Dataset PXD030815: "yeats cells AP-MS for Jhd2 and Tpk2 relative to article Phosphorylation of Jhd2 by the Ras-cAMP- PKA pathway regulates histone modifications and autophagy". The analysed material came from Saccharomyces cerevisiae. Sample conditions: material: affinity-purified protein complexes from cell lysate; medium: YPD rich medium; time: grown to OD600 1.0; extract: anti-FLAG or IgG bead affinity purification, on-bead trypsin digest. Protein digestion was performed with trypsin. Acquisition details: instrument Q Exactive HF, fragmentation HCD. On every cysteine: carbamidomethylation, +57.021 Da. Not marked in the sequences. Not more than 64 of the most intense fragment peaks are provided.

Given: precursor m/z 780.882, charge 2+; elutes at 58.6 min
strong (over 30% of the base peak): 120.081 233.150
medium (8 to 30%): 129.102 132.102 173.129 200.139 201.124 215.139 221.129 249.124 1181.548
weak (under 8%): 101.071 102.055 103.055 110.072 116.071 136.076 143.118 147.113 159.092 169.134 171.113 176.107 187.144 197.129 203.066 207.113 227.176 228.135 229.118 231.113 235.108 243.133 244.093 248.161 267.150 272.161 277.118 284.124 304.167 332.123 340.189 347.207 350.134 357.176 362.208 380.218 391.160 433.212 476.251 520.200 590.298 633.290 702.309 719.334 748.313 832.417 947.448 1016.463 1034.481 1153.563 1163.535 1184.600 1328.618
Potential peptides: {"AKFENELDSFFTL": "99%"}
Modified residues: none; Molecular formula: C73H105N15O23; Intensity explained: 73%; Bond coverage: 11 of 12; Protein match: UTP--glucose-1-phosphate uridylyltransferase (UGP1, P32861)
Explained peaks: {"y1": 132.102, "y2": 233.150, "y3": 380.218, "b2": 200.139, "b3": 347.207, "b4": 476.251, "b5": 590.298, "b6": 719.334, "b7": 832.417, "b8": 947.448, "b9": 1034.481, "b10": 1181.548, "b11": 1328.618, "y2-H2O": 215.139, "y3-H2O": 362.208, "b6-NH3": 702.309, "b9-H2O": 1016.463, "b10-H2O": 1163.535, "internal LD-CO": 201.124, "internal DS": 203.066, "internal SF-CO": 207.113, "internal FT-CO": 221.129, "internal LD": 229.118, "internal FT-H2O": 231.113, "internal SF": 235.108, "internal EL": 243.133, "internal EN": 244.093, "internal FT": 249.124, "internal FE": 277.118, "internal DSF-H2O": 332.123, "internal DSF": 350.134, "internal NEL": 357.176, "internal FEN": 391.160, "immonium E": 102.055, "immonium F": 120.081}